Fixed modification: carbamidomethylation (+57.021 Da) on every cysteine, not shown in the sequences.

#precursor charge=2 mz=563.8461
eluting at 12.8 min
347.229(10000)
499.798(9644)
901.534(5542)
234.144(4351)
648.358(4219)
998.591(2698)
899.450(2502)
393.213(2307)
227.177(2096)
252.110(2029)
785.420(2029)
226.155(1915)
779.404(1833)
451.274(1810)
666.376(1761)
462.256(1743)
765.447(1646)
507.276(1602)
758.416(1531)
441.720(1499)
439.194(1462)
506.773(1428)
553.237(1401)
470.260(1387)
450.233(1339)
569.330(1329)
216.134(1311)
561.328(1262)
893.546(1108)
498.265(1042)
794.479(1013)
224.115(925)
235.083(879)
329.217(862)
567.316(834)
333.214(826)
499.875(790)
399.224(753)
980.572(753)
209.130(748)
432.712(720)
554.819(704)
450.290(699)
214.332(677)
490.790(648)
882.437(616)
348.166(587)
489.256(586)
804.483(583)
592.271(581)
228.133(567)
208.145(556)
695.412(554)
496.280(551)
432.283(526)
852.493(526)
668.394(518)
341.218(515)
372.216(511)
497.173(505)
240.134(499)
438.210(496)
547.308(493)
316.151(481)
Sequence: KPPTK[Lactyl]AVVSK
Reliability: low
Assigned peaks: b2-18 208.145, b2-17 209.130, y2-18 216.134, b2 226.155, y2 234.144, y3 333.214, int PTK[Lactyl] 399.224, y4 432.283, y8(2+) 451.274, int PTK[Lactyl]A 470.260, b9(2+) 490.790, int PPTK[Lactyl] 496.280, y9(2+) 499.798, int PPTK[Lactyl]A 567.316, int PTK[Lactyl]AV 569.330, int PTK[Lactyl]AVV 668.394, b6 695.412, b7 794.479, y7 804.483, b8 893.546, y8 901.534, b9 980.572, y9 998.591

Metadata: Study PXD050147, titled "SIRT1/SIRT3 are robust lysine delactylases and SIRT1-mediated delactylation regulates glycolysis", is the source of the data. Source species: Homo sapiens. The study asks whether the sirtuins SIRT1 and SIRT3 remove lysine lactylation (Kla) and which proteins they target. Proteins from wild-type, SIRT1 knockout and SIRT3 knockout HepG2 cells were digested, and lactylated or acetylated peptides were enriched with pan-specific antibodies and quantified. Sample details: strain: HepG2; material: cells; health: hepatoblastoma; genotype: SIRT1 knockout; extract: lysine lactylation peptide enrichment (pan anti-Kla). Digest: trypsin. Fragment spectra were generated by HCD and measured on Q Exactive HF.